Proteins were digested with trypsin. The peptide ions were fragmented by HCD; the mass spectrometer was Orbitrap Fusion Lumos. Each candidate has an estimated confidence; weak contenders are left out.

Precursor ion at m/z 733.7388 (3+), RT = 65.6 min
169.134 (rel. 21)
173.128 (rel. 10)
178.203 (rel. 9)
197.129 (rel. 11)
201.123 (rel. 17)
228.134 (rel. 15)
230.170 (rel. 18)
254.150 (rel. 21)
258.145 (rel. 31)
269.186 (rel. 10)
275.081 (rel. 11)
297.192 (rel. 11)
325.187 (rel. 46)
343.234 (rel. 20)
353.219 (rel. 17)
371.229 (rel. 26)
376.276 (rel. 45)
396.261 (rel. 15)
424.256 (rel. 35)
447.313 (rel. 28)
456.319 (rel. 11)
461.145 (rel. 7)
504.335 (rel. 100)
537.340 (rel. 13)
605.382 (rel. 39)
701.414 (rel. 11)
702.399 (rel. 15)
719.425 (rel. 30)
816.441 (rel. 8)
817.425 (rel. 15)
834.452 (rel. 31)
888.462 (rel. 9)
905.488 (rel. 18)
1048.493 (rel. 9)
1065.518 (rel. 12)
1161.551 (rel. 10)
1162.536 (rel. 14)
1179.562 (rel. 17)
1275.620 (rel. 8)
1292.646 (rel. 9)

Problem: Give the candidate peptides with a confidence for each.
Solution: ISLGLPVGAVINC(+57.02)ADNTGAK(+229.16)
Reliability: 98%

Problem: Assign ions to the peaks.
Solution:
- 376.28: y1
- 447.31: y2
- 504.34: y3
- 605.38: y4
- 719.43: y5
- 834.45: y6
- 905.49: y7
- 1065.52: y8
- 1179.56: y9
- 1292.65: y10
- 201.12: b2
- 371.23: b4
- 701.41: y5-H2O
- 702.40: y5-NH3
- 816.44: y6-H2O
- 817.43: y6-NH3
- 888.46: y7-NH3
- 1048.49: y8-NH3
- 1161.55: y9-H2O
- 1162.54: y9-NH3
- 1275.62: y10-NH3
- 353.22: b4-H2O
- 173.13: a2
- 343.23: a4
- 169.13: internal PV-CO
- 197.13: internal PV
- 228.13: internal IN
- 254.15: internal PVG
- 258.15: internal SLG
- 275.08: internal NC(+57.02)
- 325.19: internal PVGA
- 424.26: internal PVGAV
- 461.15: internal NC(+57.02)AD
- 537.34: internal PVGAVI
- 230.17: tag ion

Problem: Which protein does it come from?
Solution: Large ribosomal subunit protein uL14 (Rpl23, P62830), residues 16 to 35.

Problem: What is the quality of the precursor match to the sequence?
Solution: We calculate m/z 733.7383, so the error is +0.6 ppm.

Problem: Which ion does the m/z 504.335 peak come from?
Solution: Peak at m/z 504.335, assigned y3: the last 3 residues (GAK), charge 1+.

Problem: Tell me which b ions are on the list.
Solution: b2 and b4.